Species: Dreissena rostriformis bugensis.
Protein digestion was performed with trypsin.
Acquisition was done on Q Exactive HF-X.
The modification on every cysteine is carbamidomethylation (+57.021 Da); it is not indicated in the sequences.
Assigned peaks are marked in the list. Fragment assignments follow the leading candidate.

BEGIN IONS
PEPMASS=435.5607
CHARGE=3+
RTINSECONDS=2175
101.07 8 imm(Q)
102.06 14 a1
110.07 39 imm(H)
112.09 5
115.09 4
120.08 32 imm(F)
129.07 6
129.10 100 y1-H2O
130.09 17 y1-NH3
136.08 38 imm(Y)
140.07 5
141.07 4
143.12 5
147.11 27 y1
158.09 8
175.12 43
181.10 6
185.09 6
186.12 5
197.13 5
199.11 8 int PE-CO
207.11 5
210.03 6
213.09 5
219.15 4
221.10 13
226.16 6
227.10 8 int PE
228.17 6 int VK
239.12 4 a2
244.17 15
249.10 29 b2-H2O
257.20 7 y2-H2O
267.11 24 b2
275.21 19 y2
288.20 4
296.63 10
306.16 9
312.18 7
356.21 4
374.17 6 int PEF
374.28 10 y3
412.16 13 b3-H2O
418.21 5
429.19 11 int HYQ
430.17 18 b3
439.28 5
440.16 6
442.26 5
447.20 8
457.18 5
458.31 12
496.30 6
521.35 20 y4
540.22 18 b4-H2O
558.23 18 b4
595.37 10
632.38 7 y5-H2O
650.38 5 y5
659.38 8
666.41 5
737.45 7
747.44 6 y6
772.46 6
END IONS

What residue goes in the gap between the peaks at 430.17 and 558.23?
The gap equals 128.06 and corresponds to glutamine (Q), which has a residue mass of 128.06.

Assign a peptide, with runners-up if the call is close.
* EHYQPEFVKK	0.99

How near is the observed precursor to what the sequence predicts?
Compared with the calculated m/z (435.5593), the error amounts to +3.2 ppm.

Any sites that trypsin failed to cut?
Count: 1. Location: after K9.